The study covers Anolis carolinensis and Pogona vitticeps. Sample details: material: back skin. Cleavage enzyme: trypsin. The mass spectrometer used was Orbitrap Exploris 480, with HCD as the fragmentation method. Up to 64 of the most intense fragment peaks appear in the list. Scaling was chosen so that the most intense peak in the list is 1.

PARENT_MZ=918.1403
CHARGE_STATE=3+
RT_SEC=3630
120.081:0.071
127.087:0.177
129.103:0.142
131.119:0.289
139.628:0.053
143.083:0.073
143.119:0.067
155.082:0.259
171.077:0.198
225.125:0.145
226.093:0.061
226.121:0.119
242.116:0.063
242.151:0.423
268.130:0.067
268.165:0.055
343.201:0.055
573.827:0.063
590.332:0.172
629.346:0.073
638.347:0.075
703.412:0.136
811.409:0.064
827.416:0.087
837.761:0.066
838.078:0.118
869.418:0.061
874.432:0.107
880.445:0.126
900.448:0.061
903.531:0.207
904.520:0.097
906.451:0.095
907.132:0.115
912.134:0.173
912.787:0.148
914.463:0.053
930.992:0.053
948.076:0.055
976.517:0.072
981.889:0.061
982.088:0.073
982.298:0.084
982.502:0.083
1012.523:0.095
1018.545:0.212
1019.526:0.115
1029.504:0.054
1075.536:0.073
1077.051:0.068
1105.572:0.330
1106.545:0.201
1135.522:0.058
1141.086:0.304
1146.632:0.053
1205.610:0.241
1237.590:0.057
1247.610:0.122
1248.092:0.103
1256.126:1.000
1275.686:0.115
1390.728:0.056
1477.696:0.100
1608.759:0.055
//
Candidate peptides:
#1 LQTEAGEYSRQVDEKDSLISQLSR - highly likely, 90%
Mods: none | Monoisotopic mass: 2751.3675 Da | Matched intensity: 53% | Source protein: Myosin-4-like (LOC110075078, A0A6J0SZ37) | Protein positions: 1283-1306 | Taxon: Pogona vitticeps | Neutral mass: 2751.399 Da
Identified fragments: 225.125 b(2)-17; 242.151 b(2); 343.201 b(3); 573.827 y(10)^2+; 590.332 y(5); 629.346 y(11)-18^2+; 638.347 y(11)^2+; 703.412 y(6); 903.531 y(8); 912.134 p-18^3+; 930.992 y(16)^2+; 1012.523 y(17)^2+; 1018.545 y(9); 1077.051 y(18)^2+; 1105.572 y(19)^2+; 1135.522 b(10); 1141.086 y(20)^2+; 1146.632 y(10); 1205.610 y(21)^2+; 1237.590 b(22)-17^2+; 1247.610 y(22)-17^2+; 1256.126 y(22)^2+; 1275.686 y(11); 1390.728 y(12); 1477.696 b(13)